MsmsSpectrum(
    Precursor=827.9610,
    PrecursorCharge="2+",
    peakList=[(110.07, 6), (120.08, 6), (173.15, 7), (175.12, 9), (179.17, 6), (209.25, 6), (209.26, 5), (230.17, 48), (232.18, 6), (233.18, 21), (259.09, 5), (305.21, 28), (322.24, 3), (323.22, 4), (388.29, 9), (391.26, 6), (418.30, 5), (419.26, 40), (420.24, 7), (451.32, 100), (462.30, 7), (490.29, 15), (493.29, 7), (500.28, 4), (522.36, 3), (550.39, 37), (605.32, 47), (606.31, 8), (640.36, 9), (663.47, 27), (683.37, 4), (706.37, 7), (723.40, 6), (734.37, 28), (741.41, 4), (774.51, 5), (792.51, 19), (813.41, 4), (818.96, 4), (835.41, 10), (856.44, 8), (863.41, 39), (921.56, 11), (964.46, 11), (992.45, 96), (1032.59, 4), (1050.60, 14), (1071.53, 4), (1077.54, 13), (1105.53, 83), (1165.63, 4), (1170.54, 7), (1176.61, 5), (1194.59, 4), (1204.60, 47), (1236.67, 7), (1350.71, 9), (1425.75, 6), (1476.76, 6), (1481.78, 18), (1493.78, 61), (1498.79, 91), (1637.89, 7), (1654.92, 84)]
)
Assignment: (tmtpro)-NADQ(deam)EELVK(tmtpro) 99%
Chemical formula: C59[13C]14H121N13[15N]4O25
Protein: Collagen alpha-3(VI) chain (COL6A3, P12111)
Order not fixed by the main ion series: none
Fragment assignments: 451.32 [y1], 550.39 [y2], 663.47 [y3], 792.51 [y4], 921.56 [y5], 1050.60 [y6], 1165.63 [y7], 1236.67 [y8], 419.26 [b1], 490.29 [b2], 605.32 [b3], 734.37 [b4], 863.41 [b5], 992.45 [b6], 1105.53 [b7], 1204.60 [b8], 774.51 [y4-18], 1032.59 [y6-18], 391.26 [a1], 462.30 [a2], 706.37 [a4], 835.41 [a5], 964.46 [a6], 1077.54 [a7], 1176.61 [a8], 818.96 [precursor-18^2], 1654.92 [precursor], 259.09 [int. Q(deam)E], 305.21 [whole tag]

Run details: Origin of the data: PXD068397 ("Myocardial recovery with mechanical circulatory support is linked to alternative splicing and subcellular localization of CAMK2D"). Biological source: Homo sapiens. Digestion: trypsin. The instrument was Q Exactive HF-X. Fragments with a clear isotope pattern were recalculated as singly charged ions.